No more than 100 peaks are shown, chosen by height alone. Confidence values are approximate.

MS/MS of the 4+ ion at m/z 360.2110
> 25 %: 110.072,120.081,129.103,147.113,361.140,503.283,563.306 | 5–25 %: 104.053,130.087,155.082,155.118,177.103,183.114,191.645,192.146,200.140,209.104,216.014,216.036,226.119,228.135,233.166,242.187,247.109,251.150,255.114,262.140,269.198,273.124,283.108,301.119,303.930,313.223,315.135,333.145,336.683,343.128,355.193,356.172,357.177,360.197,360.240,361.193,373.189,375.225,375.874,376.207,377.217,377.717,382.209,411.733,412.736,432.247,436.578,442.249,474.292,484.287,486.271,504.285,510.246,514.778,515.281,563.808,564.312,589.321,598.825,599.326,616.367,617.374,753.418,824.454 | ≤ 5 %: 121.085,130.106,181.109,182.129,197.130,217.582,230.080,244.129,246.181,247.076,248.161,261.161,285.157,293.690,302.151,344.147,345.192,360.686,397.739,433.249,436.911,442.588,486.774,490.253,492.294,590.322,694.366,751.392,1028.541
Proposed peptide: IKAPGFAHLAGLDK
Match confidence: almost certain, 99%
Mods: none
Error: +0.6 ppm
Share of listed intensity explained: 60%
Backbone bonds with an ion: 13 of 13
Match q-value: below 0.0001
Protein: NADH dehydrogenase [ubiquinone] iron-sulfur protein 2, mitochondrial (Ndufs2, Q91WD5)
Residues: 424-437
Species: Mus musculus
Residues whose order the peaks leave open: none
Ions assigned:
147.113,y1
262.140,y2
375.225,y3
432.247,y4
503.283,y5
616.367,y6
753.418,y7
377.217,y7++
824.454,y8
412.736,y8++
486.271,y9++
514.778,y10++
563.306,y11++
375.874,y11+++
598.825,y12++
442.249,y13+++
242.187,b2
313.223,b3
411.733,b8++
129.103,y1-H2O
130.087,y1-NH3
244.129,y2-H2O
197.130,b4-NH3++
155.082,int PG
181.109,int AH-CO
200.140,int KA
209.104,int AH
226.119,int APG
251.150,int HL
302.151,int PGF
356.172,int FAH
357.177,int AGLD
373.189,int APGF
510.246,int PGFAH
110.072,immonium H
120.081,immonium F
121.085,immonium F M+1
130.106,y1-H2O M+1
376.207,y11+++ M+1
377.717,y7++ M+1
433.249,y4 M+1
442.588,y13+++ M+1
486.774,y9++ M+1
504.285,y5 M+1
515.281,y10++ M+1
563.808,y11++ M+1
564.312,y11++ M+2
599.326,y12++ M+1
617.374,y6 M+1

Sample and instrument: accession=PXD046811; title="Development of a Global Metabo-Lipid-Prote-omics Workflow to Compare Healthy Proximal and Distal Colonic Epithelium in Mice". The sample was taken from Mus musculus. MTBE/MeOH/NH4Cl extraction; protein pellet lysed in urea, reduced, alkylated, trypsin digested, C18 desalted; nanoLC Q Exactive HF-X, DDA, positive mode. The protease here was trypsin. Fragment spectra were generated by HCD and measured on Q Exactive HF-X.